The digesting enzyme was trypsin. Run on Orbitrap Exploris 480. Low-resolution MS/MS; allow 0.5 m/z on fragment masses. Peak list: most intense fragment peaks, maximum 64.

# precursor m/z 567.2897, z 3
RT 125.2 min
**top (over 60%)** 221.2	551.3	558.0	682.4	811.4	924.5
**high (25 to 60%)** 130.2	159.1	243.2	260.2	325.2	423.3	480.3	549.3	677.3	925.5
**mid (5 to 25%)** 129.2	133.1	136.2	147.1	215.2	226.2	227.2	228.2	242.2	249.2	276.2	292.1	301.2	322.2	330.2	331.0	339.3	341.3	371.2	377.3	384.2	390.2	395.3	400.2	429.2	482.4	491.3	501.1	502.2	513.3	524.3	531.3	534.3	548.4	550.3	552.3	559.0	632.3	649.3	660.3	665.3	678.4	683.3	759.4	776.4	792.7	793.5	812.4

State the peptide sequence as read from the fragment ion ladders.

Precursor (3+) at m/z 567.2897: neutral mass 1698.847 Da.

y ladder, read from the C-terminal end, beginning with water plus a proton (19.018):
y1 147.1: +128.1 = K/Q
y2 260.2: +113.1 = L/I
y3 423.3: +163.1 = Y
y4 480.3: +57.0 = G
y5 551.3: +71.0 = A
y6 682.4: +131.1 = M
y7 811.4: +129.0 = E
y8 924.5: +113.1 = L/I
Remainder from the last y ion to MH+: 775.4 = a gap, not read here

From the N-terminus, the b series, with one proton (1.007) as its origin:
b2 249.2: +248.2 = a gap that could be F + T, or M(+15.99) + T
b3 377.3: +128.1 = K/Q
b4 491.3: +114.0 = N
b5 677.3: +186.0 = W
b6 776.4: +99.1 = V

What the steps support is <248.2>(K/Q)NWVLEMAGYL(K/Q); they leave the rest open. L stands for leucine or isoleucine, which have the same mass.

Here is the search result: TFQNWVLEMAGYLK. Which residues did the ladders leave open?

TF accounts for the 248.2 gap (calc. 248.116).
Peptide mass: 1698.844 Da (calculated).

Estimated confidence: very strong
Ion assignments:
m/z 147.1: y1 +K
m/z 260.2: y2 +L
m/z 423.3: y3 +Y
m/z 480.3: y4 +G
m/z 551.3: y5 +A
m/z 276.2: y5²⁺
m/z 682.4: y6 +M
m/z 811.4: y7 +E
m/z 924.5: y8 +L
m/z 249.2: b2 +TF
m/z 377.3: b3 +Q
m/z 491.3: b4 +N
m/z 677.3: b5 +W
m/z 776.4: b6 +V
m/z 242.2: y2-H2O
m/z 243.2: y2-NH3
m/z 534.3: y5-NH3
m/z 665.3: y6-NH3
m/z 660.3: b5-NH3
m/z 759.4: b6-NH3
m/z 221.2: a2
m/z 136.2: imm. Y
m/z 159.1: imm. W
m/z 552.3: y5 M+1
m/z 678.4: b5 M+1
m/z 683.3: y6 M+1
m/z 812.4: y7 M+1
m/z 925.5: y8 M+1